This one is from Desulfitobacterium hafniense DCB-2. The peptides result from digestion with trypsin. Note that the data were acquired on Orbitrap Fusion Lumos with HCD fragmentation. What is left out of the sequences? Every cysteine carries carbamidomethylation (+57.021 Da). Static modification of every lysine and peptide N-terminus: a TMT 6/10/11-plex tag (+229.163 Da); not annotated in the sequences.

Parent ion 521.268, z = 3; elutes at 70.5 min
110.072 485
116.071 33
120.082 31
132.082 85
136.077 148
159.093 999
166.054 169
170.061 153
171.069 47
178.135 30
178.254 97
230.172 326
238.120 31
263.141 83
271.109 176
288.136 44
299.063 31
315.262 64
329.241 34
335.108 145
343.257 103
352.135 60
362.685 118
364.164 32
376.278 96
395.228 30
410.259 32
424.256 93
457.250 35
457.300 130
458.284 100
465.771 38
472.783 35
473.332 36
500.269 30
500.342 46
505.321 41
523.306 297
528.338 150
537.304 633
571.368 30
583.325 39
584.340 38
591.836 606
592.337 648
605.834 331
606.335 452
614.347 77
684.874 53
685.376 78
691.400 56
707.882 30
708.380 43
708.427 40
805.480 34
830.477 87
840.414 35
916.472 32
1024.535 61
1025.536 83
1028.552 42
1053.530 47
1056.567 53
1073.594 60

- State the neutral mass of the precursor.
  Take the m/z, subtract 1.00728, multiply what remains by 3, and you get 1560.782 Da.

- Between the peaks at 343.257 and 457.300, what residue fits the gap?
  The gap equals 114.043 and corresponds to asparagine (N), which has a residue mass of 114.043.

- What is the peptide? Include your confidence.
  INAYRPEHWM(ox)
Estimated confidence: 0.95

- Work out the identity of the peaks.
  y1+ (166.054), y2+ (352.135), b1+ (343.257), b2+ (457.300), b3+ (528.338), b4+ (691.400), b5++ (424.256), b6++ (472.783), b7+ (1073.594), b7++ (537.304), b8++ (605.834), y2-CH4SO+ (288.136), b5-NH3+ (830.477), b7-NH3+ (1056.567), a1+ (315.262), a3+ (500.342), int(PEH) (364.164), immonium H (110.072), immonium Y (136.077), immonium W (159.093), cleaved tag (230.172), b8++ M+1 (606.335)

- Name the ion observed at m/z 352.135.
  The ion y2+ gives the peak at m/z 352.135; it corresponds to the last 2 residues (WM), charge 1+.

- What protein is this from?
  DNA mismatch repair protein MutS (mutS, B8FWE9), residues 240 to 249.

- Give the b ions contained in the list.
  b1, b2, b3, b4, b5, b6, b7 and b8.

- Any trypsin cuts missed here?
  No missed cleavages.